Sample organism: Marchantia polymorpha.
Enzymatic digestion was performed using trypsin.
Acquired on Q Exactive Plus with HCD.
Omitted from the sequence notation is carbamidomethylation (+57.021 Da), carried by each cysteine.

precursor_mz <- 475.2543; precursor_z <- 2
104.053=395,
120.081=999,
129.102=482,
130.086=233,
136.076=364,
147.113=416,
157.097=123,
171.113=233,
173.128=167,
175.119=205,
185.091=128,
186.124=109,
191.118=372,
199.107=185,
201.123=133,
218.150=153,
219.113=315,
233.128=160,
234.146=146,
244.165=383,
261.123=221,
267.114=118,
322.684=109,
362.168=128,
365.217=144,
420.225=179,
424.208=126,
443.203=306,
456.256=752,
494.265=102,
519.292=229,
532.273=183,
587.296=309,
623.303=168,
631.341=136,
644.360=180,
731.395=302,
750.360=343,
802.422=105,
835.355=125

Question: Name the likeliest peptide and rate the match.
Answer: FASPETGIK
Confidence: high, 99%

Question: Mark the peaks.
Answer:
120.081  immonium F
129.102  y1-H2O
147.113  y1
191.118  a2
219.113  b2
731.395  y7
130.086  y1-NH3
644.360  y6
201.123  y4-NH3++
322.684  y6++
Apparently also in the isolation window: TPYMPSPR (2+, m/z 474.73): y1 175.119, b2 199.107, b3 362.168, y4 456.256, y5 587.296, y6 750.360